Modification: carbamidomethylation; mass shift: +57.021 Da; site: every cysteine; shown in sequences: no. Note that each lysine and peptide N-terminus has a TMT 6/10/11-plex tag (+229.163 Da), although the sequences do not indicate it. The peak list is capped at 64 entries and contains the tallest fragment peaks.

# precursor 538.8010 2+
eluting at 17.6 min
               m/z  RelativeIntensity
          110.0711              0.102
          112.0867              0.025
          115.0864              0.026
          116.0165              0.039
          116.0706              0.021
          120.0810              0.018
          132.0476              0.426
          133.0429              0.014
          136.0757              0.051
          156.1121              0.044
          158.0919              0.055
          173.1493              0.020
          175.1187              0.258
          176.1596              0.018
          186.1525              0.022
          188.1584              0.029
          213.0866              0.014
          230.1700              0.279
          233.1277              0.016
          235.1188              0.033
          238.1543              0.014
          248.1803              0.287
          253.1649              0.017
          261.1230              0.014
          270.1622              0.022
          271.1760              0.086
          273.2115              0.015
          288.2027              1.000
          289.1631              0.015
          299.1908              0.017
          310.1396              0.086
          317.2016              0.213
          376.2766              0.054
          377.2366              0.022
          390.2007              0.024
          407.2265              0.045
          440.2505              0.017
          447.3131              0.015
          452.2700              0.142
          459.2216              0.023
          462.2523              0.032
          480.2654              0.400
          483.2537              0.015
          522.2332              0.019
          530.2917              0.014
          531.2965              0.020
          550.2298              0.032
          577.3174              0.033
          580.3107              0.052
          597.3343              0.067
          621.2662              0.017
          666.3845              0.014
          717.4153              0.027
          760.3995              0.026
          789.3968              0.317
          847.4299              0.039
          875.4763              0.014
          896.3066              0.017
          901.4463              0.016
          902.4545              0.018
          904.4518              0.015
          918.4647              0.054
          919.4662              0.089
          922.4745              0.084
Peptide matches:
1. SYPPDLR - good
Modified residues: only the fixed ones; Theoretical neutral mass: 1075.5865 Da; Backbone bonds with an ion: 5 of 6; Protein match: Complement C1r subcomponent (C1R, P00736); Measured neutral mass: 1075.587 Da; Residues whose order the peaks leave open: P4-D5
Identified fragments: {"112.0867": "imm(R-17)", "136.0757": "imm(Y)", "158.0919": "y1-17", "175.1187": "y1", "213.0866": "int PD", "230.1700": "cleaved tag", "233.1277": "int YP-28", "261.1230": "int YP", "271.1760": "y2-17", "288.2027": "y2", "310.1396": "int PPD", "317.2016": "b1", "452.2700": "a2", "462.2523": "b2-18", "480.2654": "b2", "483.2537": "y4-17", "530.2917": "precursor-17^2", "577.3174": "b3", "580.3107": "y5-17", "597.3343": "y5", "760.3995": "y6", "789.3968": "b5"}

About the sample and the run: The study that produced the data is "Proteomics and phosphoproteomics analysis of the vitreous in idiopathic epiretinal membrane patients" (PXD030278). The sample originates from Homo sapiens. Sample conditions: material: vitreous humor. Protease: trypsin. Instrument and fragmentation method: Orbitrap Exploris 480, HCD.